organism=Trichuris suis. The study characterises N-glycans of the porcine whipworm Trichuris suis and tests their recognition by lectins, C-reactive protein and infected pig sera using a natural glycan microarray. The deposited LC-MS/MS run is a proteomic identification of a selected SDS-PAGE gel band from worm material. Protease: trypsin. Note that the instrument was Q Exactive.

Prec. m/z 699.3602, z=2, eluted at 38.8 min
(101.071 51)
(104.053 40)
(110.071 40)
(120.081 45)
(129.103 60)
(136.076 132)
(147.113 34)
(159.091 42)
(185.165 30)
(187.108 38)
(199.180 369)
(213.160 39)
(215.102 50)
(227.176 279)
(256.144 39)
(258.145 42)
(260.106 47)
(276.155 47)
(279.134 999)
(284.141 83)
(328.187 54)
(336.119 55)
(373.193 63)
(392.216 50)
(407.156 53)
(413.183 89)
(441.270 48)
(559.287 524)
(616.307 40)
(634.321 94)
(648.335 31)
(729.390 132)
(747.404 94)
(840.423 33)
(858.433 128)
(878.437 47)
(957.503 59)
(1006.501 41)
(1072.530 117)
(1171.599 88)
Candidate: DGYAKVLMQLPY
ID confidence: high
Elemental formula: C65H100N14O18S; Backbone bonds with an ion: 7 of 11; Residues whose order the peaks leave open: D1-Y3, K5-V6, P11-Y12
Fragment assignments:
(101.071 51) = Imm-Q
(104.053 40) = Imm-M
(110.071 40) = ?
(120.081 45) = ?
(129.103 60) = ?
(136.076 132) = Imm-Y
(147.113 34) = ?
(159.091 42) = ?
(185.165 30) = int. VL-CO
(187.108 38) = ?
(199.180 369) = ?
(213.160 39) = int. VL
(215.102 50) = ?
(227.176 279) = ?
(256.144 39) = ?
(258.145 42) = ?
(260.106 47) = int. MQ
(276.155 47) = ?
(279.134 999) = y_2
(284.141 83) = ?
(328.187 54) = ?
(336.119 55) = b_3
(373.193 63) = int. LMQ
(392.216 50) = y_3
(407.156 53) = b_4
(413.183 89) = ?
(441.270 48) = ?
(559.287 524) = ?
(616.307 40) = b_6-H2O
(634.321 94) = b_6
(648.335 31) = ?
(729.390 132) = b_7-H2O
(747.404 94) = b_7
(840.423 33) = ?
(858.433 128) = ?
(878.437 47) = b_8
(957.503 59) = ?
(1006.501 41) = b_9
(1072.530 117) = ?
(1171.599 88) = ?